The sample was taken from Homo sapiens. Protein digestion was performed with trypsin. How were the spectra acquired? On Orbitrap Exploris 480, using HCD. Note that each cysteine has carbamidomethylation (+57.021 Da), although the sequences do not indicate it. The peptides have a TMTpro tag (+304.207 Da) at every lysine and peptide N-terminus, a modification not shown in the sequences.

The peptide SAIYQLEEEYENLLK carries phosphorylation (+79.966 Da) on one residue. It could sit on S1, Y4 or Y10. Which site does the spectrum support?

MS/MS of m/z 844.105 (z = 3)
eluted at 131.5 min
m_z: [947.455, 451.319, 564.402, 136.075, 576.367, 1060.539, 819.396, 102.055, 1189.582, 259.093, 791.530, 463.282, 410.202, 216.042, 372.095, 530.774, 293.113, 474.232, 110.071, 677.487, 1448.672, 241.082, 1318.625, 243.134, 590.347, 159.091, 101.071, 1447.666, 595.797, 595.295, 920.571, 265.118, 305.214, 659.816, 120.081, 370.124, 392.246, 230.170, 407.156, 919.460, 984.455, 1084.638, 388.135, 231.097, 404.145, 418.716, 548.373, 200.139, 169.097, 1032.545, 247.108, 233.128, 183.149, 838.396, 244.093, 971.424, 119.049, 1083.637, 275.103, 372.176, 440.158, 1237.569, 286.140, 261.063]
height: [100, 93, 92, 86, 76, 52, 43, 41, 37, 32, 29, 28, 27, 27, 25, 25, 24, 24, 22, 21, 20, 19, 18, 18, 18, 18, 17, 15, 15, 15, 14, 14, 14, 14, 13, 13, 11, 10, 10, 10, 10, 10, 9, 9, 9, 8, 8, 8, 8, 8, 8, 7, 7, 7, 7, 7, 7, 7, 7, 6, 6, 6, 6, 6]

The peptide is SAIY[+79.9663]QLEEEYENLLK, with the modification on Y4. Evidence: b1 at 392.246, b2 at 463.282 and b3 at 576.367. Fits Y4. Does not fit S1. b4 at 819.396, b5 at 947.455 and b6 at 1060.539 can be matched with the modification on Y4, but not with it on Y10.

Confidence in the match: firm, 99%
Interpreted peaks:
101.071,immonium Q
102.055,immonium E
136.075,immonium Y
216.042,immonium Y(ph)
231.097,internal EE-CO
241.082,internal EE-H2O
243.134,internal LE
244.093,internal EN
259.093,internal EE
265.118,internal EY-CO
275.103,internal EY-H2O
293.113,internal EY
305.214,whole tag
370.124,internal EEE-H2O
372.095,internal Y[+79.9663]Q
372.176,internal LEE
388.135,internal EEE
392.246,b1
407.156,internal YEN
451.319,y1
463.282,b2
548.373,a3
564.402,y2
576.367,b3
677.487,y3
791.530,y4
819.396,b4
919.460,a5
920.571,y5
947.455,b5
1032.545,a6
1060.539,b6
1083.637,y6
1189.582,b7
1318.625,b8
1447.666,b9
1448.672,b9 13C